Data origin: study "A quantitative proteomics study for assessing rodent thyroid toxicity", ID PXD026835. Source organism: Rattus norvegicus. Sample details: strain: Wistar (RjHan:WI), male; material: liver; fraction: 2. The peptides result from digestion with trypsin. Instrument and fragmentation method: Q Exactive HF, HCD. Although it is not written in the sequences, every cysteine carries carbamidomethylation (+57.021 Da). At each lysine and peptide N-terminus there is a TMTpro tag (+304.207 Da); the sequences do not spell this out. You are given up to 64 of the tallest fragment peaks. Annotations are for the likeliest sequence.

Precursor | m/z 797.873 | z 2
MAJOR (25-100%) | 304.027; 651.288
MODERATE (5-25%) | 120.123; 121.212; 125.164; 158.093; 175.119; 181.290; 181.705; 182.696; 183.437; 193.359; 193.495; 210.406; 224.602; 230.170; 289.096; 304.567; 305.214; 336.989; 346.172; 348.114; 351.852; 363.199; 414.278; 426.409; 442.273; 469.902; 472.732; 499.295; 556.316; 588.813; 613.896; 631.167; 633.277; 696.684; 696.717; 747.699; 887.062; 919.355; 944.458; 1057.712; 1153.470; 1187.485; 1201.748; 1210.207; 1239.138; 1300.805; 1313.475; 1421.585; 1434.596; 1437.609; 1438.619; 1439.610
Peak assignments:
* 175.119 = y1
* 363.199 = y3
* 651.288 = y5
* 1153.470 = y10
* 442.273 = b1
* 499.295 = b2
* 556.316 = b3
* 944.458 = b6
* 472.732 = b6 2+
* 158.093 = y1-NH3
* 346.172 = y3-NH3
* 633.277 = y5-H2O
* 414.278 = a1
* 305.214 = cleaved tag
Possible sequences:
#1 HGGICDCQTSR - 99%
Modifications: only the fixed ones; Explained intensity: 37%; Bond coverage: 6 of 10; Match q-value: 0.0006; Source protein: Mitochondrial-processing peptidase subunit alpha (Pmpca, P20069); Taxon: Rattus norvegicus; Residues whose order the peaks leave open: I4-D6, C7-Q8, T9-S10